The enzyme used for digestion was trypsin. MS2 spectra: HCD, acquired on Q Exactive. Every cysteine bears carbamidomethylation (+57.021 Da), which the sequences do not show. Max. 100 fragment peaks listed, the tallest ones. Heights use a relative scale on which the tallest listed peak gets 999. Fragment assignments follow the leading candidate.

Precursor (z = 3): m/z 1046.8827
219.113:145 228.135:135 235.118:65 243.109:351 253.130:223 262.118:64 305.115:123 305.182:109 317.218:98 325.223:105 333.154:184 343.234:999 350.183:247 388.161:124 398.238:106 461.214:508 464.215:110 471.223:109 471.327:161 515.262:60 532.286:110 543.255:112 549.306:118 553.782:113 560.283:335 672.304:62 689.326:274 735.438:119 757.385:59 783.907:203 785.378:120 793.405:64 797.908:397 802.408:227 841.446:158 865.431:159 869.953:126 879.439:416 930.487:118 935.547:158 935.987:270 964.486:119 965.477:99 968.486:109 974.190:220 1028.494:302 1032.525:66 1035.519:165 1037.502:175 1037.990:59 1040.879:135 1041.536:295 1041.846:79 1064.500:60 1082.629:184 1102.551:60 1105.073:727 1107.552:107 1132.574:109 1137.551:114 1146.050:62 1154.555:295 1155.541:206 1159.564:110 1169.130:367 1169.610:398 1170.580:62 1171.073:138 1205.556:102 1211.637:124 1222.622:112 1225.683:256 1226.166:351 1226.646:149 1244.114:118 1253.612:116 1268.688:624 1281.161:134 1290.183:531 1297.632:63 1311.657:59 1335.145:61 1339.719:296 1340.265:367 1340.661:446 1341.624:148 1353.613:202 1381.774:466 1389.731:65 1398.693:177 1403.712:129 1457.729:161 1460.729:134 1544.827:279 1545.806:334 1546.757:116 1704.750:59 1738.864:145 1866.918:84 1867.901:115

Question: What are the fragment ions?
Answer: y3 +PVK (343.234), y4 +K (471.327), y6 +TY (735.438), y8 +SL (935.547), y9 +F (1082.629), y11 +GE (1268.688), y12 +L (1381.774), y13 +Y (1544.827), y14 2+ +H (841.446), y15 2+ +G (869.953), y19 2+ (1105.073), y20 2+ +K (1169.130), y21 2+ +I (1225.683), y22 2+ +E (1290.183), y23 2+ +V (1339.719), b2 +AF (219.113), b3 +N (333.154), b4 +Q (461.214), b5 +V (560.283), b6 +E (689.326), b7 +I (802.408), b8 +K (930.487), b13 (1457.729), b14 2+ +H (797.908), b15 2+ +Y (879.439), b16 2+ +L (935.987), b17 2+ +G (964.486), b19 2+ +EF (1102.551), b20 2+ +S (1146.050), b24 2+ (1398.693), y3-H2O (325.223), y22-H2O 2+ (1281.161), b5-NH3 (543.255), b6-NH3 (672.304), b7-NH3 (785.378), b20-NH3 2+ (1137.551), b22-H2O 2+ (1244.114), a5 (532.286), precursor-H2O 3+ (1040.879), internal-QV (228.135), internal-NQ (243.109), internal-FN (262.118), internal-NQVE (471.223)

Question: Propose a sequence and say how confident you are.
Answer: {"AFNQVEIKPEMIGHYLGEFSLTYKPVK": "99%"}

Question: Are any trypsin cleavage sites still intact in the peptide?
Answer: None present.

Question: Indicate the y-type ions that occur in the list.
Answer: y3, y4, y6, y8, y9, y11, y12, y13, y14, y15, y19, y20, y21, y22 and y23.